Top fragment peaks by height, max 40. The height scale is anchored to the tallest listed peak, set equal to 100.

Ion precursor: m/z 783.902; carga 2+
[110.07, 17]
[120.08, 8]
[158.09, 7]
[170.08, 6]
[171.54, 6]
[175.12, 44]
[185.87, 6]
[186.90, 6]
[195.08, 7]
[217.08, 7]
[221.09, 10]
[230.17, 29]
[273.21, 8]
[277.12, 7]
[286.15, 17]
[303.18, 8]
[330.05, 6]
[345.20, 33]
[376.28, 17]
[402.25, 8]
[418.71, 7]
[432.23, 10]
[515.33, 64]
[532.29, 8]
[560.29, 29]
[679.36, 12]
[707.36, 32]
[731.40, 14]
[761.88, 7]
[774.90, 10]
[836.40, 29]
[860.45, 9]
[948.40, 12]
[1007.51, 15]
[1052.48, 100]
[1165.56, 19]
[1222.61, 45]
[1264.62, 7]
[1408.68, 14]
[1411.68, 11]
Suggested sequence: (+229.16)-DSQFETDIVQR
Assignment confidence: confident, 99%
Modifications: a TMT 6/10/11-plex tag on the N-terminus; Chemical formula: C64[13C]4H108N17[15N]O24; Bond coverage: 9 of 10; Protein's organism: Homo sapiens; Precursor neutral mass: 1565.789 Da; Residues the ladder does not order: T6-D7
Interpreted peaks: F immonium = 120.08; y1 = 175.12; int. TD = 217.08; whole tag = 230.17; int. FE = 277.12; y2-NH3 = 286.15; y2 = 303.18; b1 = 345.20; y3 = 402.25; b2 = 432.23; y4 = 515.33; a3 = 532.29; b3 = 560.29; a4 = 679.36; b4 = 707.36; y6 = 731.40; precursor-H2O 2+ = 774.90; b5 = 836.40; y7 = 860.45; y8 = 1007.51; b7 = 1052.48; b8 = 1165.56; y10 = 1222.61; b9 = 1264.62

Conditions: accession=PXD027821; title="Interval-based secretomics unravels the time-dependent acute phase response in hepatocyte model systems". Species: Homo sapiens. Sample conditions: material: secretome (cell culture supernatant). Proteolysis: trypsin. Recorded on Q Exactive.